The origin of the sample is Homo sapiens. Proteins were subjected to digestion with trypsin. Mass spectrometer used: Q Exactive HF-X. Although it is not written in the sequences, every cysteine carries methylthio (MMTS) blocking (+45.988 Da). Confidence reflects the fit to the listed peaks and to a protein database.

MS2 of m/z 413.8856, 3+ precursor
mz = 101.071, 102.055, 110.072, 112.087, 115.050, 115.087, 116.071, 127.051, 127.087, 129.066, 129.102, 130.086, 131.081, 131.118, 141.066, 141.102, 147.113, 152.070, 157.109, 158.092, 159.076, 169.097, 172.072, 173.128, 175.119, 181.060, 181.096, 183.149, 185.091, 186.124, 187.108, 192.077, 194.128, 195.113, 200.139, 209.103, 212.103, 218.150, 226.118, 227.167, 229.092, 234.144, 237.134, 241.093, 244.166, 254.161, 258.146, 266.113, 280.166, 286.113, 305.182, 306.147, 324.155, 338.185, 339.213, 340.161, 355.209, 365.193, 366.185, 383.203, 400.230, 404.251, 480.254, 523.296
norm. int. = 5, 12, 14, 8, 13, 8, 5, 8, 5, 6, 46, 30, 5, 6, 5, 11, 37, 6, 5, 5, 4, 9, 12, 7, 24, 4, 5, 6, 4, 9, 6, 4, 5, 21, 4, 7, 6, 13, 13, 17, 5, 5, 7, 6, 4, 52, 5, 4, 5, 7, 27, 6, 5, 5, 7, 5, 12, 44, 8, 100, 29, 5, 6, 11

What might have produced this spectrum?
RPEPAGGGNVSAK (firm)

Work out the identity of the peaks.
147.11 [y1], 218.15 [y2], 305.18 [y3], 404.25 [y4], 254.16 [b2], 383.20 [b3], 480.25 [b4], 129.10 [y1-H2O], 130.09 [y1-NH3], 200.14 [y2-H2O], 237.13 [b2-NH3], 365.19 [b3-H2O], 355.21 [a3], 101.07 [int. AG-CO], 115.05 [int. GG], 129.07 [int. AG], 131.08 [int. SA-CO], 141.07 [int. SA-H2O], 141.10 [int. PA-CO], 159.08 [int. SA], 169.10 [int. PA], 172.07 [int. GN], 187.11 [int. VS], 226.12 [int. PAG], 229.09 [int. GGN], 258.15 [int. VSA], 286.11 [int. GGGN], 306.15 [int. PEP-H2O], 324.16 [int. PEP], 340.16 [int. PAGGG], 102.06 [imm(E)], 112.09 [imm(R-NH3)]

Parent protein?
Uncharacterized protein C1orf122 (C1orf122, Q6ZSJ8), residues 72 to 84.

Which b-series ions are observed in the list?
b2, b3 and b4.